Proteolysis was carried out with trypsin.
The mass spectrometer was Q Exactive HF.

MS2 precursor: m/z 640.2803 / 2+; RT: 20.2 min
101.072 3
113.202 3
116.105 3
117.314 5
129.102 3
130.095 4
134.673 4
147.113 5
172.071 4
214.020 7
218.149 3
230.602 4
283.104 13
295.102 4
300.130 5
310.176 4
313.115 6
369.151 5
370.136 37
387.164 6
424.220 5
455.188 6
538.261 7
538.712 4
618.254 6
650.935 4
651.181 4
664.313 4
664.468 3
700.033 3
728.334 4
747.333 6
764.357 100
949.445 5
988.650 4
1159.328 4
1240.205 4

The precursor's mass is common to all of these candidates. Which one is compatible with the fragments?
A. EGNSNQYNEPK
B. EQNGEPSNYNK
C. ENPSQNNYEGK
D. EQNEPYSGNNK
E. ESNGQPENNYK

E

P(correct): 0.99
Annotated peaks:
| m/z | ion |
|---|---|
| 101.072 | immonium Q |
| 129.102 | y1-H2O |
| 147.113 | y1 |
| 172.071 | NG internal |
| 300.130 | NGQ internal |
| 310.176 | y2 |
| 313.115 | b3-H2O |
| 370.136 | b4-H2O |
| 387.164 | SNGQ internal |
| 424.220 | y3 |
| 455.188 | PENN internal |
| 538.261 | y4 |
| 618.254 | PENNY internal |
| 747.333 | y6-NH3 |
| 764.357 | y6 |
| 949.445 | y8 |